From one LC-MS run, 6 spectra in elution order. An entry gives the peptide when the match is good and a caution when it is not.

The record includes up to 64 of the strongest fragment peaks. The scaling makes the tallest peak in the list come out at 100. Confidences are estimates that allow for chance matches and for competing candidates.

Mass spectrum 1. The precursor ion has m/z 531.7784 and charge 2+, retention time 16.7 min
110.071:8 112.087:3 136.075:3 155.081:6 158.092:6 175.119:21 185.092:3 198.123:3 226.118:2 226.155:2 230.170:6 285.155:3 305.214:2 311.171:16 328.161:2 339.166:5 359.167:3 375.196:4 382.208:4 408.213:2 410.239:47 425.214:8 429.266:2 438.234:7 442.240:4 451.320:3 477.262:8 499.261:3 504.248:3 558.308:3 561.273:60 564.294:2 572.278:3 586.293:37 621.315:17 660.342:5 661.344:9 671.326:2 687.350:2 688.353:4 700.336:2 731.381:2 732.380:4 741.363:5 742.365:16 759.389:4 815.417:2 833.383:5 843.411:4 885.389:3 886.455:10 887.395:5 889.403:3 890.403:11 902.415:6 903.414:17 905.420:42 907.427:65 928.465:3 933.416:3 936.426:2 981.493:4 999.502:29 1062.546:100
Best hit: [TMTpro]-GDSGPP[Oxidation]GR
Confidence: possible
What each peak is: 1062.546 = precursor, 586.293 = y6, 175.119 = y1, 621.315 = b4, 477.262 = b2, 425.214 = y4-NH3, 158.092 = y1-NH3, 442.240 = y4, 112.087 = imm R-NH3, 499.261 = y5, 564.294 = b3, 328.161 = y3-NH3, 305.214 = tag ion

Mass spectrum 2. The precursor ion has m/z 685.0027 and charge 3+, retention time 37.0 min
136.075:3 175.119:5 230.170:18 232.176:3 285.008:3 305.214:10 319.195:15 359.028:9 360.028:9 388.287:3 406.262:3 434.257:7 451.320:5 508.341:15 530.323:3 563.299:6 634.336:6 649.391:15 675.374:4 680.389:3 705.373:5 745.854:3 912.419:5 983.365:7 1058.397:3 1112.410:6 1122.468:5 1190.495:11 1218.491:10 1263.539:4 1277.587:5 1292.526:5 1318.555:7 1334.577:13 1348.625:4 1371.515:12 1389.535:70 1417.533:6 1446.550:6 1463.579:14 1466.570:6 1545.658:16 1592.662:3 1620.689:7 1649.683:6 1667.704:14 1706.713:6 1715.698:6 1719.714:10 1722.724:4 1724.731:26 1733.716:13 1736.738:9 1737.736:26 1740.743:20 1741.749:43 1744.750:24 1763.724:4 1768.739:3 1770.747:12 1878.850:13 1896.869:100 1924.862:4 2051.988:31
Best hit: [TMTpro]-EEAAAGSGSTGEGDGK[TMTpro] with a sodium ion in place of a proton (+21.982 Da) (unlocalised)
Confidence: possible
What each peak is: 1545.658 = b14, 508.341 = y2, 305.214 = tag ion, 434.257 = b1, 563.299 = b2, 634.336 = b3, 451.320 = y1, 1277.587 = y11, 705.373 = b4, 1348.625 = y12, 406.262 = a1, 745.854 = y14++, 680.389 = y4

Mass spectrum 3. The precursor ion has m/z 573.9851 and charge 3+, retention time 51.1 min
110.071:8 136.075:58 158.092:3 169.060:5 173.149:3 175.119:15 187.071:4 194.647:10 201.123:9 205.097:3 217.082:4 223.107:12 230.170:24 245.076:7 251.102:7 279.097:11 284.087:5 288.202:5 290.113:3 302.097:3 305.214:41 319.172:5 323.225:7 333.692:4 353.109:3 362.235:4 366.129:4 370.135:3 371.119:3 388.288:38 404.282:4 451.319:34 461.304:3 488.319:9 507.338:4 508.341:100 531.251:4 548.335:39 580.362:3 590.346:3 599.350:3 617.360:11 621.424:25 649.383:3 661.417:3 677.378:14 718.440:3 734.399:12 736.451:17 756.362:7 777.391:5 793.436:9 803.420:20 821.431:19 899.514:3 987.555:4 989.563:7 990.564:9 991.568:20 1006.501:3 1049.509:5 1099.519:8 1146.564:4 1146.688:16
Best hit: K[TMTpro]DEGSYDLGK[TMTpro]
Confidence: confident
Modifications: a TMTpro tag on K1 and a TMTpro tag on K10
Explained intensity: 63%
Cleavages seen: 8 of 9
Taxon: Mus musculus
Order not shown by the fragments: K1-D2
What each peak is: 508.341 = y2, 136.075 = imm Y, 305.214 = tag ion, 548.335 = b2, 451.319 = y1, 621.424 = y3, 803.420 = b5-H2O, 821.431 = b5, 736.451 = y4, 677.378 = b3, 734.399 = b4, 223.107 = int(SY-CO), 279.097 = int(YD), 793.436 = a5, 1099.519 = b7, 245.076 = int(DE), 251.102 = int(SY), 284.087 = int(DEG-H2O), 169.060 = int(EG-H2O), 217.082 = int(DE-CO), 366.129 = int(SYD), 187.071 = int(EG), 302.097 = int(DEG), 899.514 = y5, 649.383 = a3, 718.440 = y4-H2O

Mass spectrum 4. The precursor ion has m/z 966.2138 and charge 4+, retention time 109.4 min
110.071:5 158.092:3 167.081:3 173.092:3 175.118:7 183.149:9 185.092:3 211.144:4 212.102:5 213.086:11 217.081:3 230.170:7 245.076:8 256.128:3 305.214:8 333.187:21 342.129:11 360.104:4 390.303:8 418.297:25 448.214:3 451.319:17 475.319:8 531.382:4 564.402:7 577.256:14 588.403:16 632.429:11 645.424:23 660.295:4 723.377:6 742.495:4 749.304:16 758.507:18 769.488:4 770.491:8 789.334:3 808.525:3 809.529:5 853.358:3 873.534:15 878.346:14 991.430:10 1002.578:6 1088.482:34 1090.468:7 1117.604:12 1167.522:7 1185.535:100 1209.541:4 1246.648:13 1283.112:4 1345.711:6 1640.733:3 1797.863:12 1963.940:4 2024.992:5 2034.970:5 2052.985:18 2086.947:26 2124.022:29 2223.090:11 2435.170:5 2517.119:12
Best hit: [TMTpro]-LGLGIDEDEVTAEEPSAAVPDEIPPLEGDEDASR, carrying a sodium ion in place of a proton (+21.982 Da) at an undetermined site
Confidence: probable
Taxon: Mus musculus
What each peak is: 1185.535 = y11, 1088.482 = y10, 2124.022 = b18, 418.297 = b1, 645.424 = b4, 333.187 = y3, 2052.985 = b17, 758.507 = b5, 588.403 = b3, 749.304 = y7, 873.534 = b6, 878.346 = y8, 577.256 = y5, 1246.648 = b9, 2517.119 = y24, 1117.604 = b8, 1797.863 = b14, 213.086 = int(PD), 2223.090 = b19, 342.129 = int(PDE), 991.430 = y9, 183.149 = int(IP-CO), 475.319 = b2, 390.303 = a1, 305.214 = tag ion, 245.076 = int(DE), 1167.522 = y11-H2O, 175.118 = y1, 1002.578 = b7, 1345.711 = b10, 2024.992 = a17, 2034.970 = b17-H2O, 2435.170 = b21, 211.144 = int(IP), 1963.940 = b16-H2O, 360.104 = int(DED), 448.214 = y4, 217.081 = int(DE-CO), 256.128 = int(PSA), 167.081 = int(PS-H2O), 173.092 = int(TA), 158.092 = y1-NH3, 185.092 = int(PS)

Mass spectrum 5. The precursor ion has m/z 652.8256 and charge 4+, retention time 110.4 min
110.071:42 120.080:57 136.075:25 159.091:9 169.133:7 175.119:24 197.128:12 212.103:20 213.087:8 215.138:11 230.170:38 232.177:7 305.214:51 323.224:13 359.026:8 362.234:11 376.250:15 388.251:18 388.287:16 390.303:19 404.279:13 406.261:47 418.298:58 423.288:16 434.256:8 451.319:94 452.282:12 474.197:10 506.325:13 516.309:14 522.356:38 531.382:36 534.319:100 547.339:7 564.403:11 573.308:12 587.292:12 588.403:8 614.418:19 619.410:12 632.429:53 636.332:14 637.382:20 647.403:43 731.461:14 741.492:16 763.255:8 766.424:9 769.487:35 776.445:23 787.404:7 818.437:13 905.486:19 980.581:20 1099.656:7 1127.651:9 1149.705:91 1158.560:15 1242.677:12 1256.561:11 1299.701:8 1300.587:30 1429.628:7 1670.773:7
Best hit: [TMTpro]-TQLEELEDELQATEDAK[TMTpro] and a calcium ion in place of two protons (+37.947 Da), position not fixed by the fragments
Confidence: probable
What each peak is: 534.319 = b2, 451.319 = y1, 305.214 = tag ion, 406.261 = b1, 647.403 = b3, 522.356 = y2, 1300.587 = b8, 776.445 = b4, 637.382 = y3, 905.486 = b5, 516.309 = b2-H2O, 506.325 = a2, 619.410 = a3, 766.424 = y4, 1670.773 = b11, 1429.628 = b9

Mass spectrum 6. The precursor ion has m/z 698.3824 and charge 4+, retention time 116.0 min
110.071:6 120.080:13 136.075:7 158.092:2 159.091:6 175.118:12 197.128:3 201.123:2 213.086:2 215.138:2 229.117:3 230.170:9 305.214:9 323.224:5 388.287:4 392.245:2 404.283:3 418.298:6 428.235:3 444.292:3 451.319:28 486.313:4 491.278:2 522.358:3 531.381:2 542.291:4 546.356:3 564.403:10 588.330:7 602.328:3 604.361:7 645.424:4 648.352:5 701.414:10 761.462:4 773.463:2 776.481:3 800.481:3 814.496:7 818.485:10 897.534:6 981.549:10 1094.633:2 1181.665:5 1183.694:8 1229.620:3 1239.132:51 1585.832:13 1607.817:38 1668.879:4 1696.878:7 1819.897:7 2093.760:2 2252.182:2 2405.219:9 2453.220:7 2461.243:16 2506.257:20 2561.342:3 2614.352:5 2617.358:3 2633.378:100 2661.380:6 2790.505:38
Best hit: [TMTpro]-SFK[TMTpro]PDFGAESIYGGFLLGVR with a sodium ion in place of a proton (+21.982 Da) (unlocalised)
Confidence: probable
Taxon: Mus musculus
What each peak is: 1607.817 = y15, 2790.505 = precursor, 120.080 = imm F, 175.118 = y1, 818.485 = y8, 981.549 = y9, 305.214 = tag ion, 1183.694 = b5, 136.075 = imm Y, 1696.878 = b10, 1819.897 = y17, 1181.665 = y11, 1668.879 = a10, 486.313 = b3++, 761.462 = y7, 444.292 = y4, 1094.633 = y10, 491.278 = y9++, 392.245 = b1, 158.092 = y1-NH3, 2252.182 = y18

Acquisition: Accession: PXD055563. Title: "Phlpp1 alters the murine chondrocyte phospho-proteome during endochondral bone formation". The sample under study is from Mus musculus. Sample conditions: material: chondrocytes; extract: total protein (unenriched); fraction: 09. The protease used was trypsin. The instrument was Orbitrap Fusion Lumos.